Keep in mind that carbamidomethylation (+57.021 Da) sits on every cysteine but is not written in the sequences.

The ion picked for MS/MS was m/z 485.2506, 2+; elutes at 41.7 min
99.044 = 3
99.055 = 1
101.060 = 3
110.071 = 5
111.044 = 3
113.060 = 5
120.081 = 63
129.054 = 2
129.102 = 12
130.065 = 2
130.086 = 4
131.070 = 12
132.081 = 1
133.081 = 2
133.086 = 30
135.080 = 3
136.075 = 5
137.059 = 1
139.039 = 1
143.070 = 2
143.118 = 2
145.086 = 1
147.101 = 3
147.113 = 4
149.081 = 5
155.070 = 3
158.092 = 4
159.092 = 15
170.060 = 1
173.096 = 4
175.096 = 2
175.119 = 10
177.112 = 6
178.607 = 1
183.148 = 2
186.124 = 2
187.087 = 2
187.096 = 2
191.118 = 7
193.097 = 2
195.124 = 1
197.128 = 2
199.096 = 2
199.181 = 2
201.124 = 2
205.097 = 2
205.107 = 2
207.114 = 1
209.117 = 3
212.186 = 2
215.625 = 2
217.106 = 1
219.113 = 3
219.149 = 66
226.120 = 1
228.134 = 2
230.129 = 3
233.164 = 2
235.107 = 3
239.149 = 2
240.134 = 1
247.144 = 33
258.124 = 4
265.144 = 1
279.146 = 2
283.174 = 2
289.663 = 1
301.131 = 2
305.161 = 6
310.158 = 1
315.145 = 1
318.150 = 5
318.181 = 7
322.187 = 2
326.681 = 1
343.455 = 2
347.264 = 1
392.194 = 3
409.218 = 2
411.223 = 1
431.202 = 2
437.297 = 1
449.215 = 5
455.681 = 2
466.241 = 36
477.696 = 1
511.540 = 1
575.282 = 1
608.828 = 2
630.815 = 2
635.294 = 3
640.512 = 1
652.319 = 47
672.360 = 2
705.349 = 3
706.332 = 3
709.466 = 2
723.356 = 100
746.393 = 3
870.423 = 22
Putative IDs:
1) VFAWGSFR (prob. 0.99)
Modifications: none
Theoretical neutral mass: 968.4868 Da
Share of listed intensity explained: 69%
Bond coverage: 7 of 7
Protein match: Regulator of chromosome condensation (Rcc1, P25171)
Protein positions: 147-154
Species: Drosophila melanogaster
Neutral mass: 968.487 Da
Fragment matches: [(120.081, "imm(F)"), (158.092, "y1-NH3+"), (159.092, "imm(W)"), (175.119, "y1+"), (191.118, "FA-CO internal"), (207.114, "SF-CO internal"), (219.113, "FA internal"), (219.149, "a2+"), (230.129, "AW-CO internal"), (235.107, "SF internal"), (247.144, "b2+"), (258.124, "AW internal"), (305.161, "y2-NH3+"), (315.145, "AWG internal"), (318.150, "y5-NH3++"), (318.181, "b3+"), (322.187, "y2+"), (392.194, "y3-NH3+"), (409.218, "y3+"), (449.215, "y4-NH3+"), (466.241, "y4+"), (635.294, "y5-NH3+"), (652.319, "y5+"), (705.349, "y6-H2O+"), (706.332, "y6-NH3+"), (723.356, "y6+"), (870.423, "y7+")]

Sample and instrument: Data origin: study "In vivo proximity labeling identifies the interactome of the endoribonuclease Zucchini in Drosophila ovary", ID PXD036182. This sample is of Drosophila melanogaster origin. Sample details: material: ovary; extract: streptavidin-enriched biotinylated peptides. Proteins were subjected to digestion with trypsin. How were the spectra acquired? On Orbitrap Eclipse, using HCD.